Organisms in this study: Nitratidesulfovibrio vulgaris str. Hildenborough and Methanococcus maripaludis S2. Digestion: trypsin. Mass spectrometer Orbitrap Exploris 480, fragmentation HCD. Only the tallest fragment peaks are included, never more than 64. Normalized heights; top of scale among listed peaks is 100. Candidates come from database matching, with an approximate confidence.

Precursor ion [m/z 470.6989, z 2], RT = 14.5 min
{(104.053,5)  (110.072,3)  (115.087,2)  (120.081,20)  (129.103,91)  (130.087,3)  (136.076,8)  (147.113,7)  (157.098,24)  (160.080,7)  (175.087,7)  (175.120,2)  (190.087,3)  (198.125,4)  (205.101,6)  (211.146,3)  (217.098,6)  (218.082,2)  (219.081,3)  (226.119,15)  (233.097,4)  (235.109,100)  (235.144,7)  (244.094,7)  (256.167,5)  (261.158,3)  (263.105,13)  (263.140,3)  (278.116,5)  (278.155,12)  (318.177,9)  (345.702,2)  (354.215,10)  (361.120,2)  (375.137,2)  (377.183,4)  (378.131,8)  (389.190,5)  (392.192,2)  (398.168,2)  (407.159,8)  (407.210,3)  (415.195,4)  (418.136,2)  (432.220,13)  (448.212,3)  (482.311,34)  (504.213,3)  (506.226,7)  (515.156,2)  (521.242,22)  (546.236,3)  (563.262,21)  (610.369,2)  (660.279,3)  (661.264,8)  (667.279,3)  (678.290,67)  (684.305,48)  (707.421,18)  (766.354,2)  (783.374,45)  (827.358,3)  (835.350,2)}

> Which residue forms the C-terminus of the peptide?
It is lysine (K).

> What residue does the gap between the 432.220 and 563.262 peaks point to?
Taking the difference yields 131.042, in agreement with methionine (M), residue mass 131.040.

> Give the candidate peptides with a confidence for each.
#1 DFDMNGNK | 99%

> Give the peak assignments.
104.053: immonium M
120.081: immonium F
129.103: y1-H2O
130.087: y1-NH3
147.113: y1
235.109: a2
261.158: y2
263.105: b2
318.177: y3
361.120: internal-DMN
378.131: b3
415.195: y4-NH3
432.220: y4
546.236: y5-NH3
563.262: y5
660.279: y6-H2O
661.264: y6-NH3
678.290: y6
Probable co-eluting peptide: GVVYNEMK (2+), giving b2 157.098, b3 256.167, y2 278.155, y4 521.242, y5 684.305, y6 783.374